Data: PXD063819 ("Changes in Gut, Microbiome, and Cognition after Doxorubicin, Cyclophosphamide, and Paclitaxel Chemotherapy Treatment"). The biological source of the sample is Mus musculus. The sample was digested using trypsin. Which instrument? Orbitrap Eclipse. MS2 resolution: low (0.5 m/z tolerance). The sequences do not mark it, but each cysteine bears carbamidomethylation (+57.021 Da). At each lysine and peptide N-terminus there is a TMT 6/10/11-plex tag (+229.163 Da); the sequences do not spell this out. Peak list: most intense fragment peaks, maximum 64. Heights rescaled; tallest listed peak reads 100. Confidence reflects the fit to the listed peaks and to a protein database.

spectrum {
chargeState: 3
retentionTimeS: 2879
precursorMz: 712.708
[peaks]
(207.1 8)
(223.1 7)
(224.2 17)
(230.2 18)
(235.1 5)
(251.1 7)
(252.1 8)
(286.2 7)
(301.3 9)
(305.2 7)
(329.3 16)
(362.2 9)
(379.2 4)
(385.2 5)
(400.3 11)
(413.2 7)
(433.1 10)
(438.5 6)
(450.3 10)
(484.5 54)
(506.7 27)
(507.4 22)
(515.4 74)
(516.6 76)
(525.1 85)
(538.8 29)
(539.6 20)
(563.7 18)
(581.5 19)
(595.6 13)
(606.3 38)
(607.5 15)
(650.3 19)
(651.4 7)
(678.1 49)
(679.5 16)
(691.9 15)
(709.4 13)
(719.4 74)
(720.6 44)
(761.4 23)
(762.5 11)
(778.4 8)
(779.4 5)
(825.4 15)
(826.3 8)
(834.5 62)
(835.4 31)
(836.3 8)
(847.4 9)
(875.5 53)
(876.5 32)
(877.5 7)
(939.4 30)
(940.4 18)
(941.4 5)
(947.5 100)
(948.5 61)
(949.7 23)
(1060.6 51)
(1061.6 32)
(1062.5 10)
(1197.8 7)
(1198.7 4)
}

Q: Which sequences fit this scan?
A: VADYM[+15.9949]NHLIDIGVAGFR
Match confidence: 99%
Competing matches: none in contention

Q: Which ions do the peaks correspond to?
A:
379.2,y3
450.3,y4
606.3,y6
719.4,y7
834.5,y8
947.5,y9
1060.6,y10
1197.8,y11
329.3,b1
400.3,b2
515.4,b3
825.4,b5
939.4,b6
538.8,b7^2
595.6,b8^2
709.4,b10^2
305.2,y2-17
362.2,y3-17
301.3,a1
607.5,y6+i
720.6,y7+i
826.3,b5+i
835.4,y8+i
940.4,b6+i
948.5,y9+i
1061.6,y10+i
1198.7,y11+i

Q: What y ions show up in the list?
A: y3, y4, y6, y7, y8, y9, y10 and y11.

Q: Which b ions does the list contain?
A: b1, b2, b3, b5, b6, b7, b8 and b10.

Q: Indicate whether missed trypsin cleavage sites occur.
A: None were missed.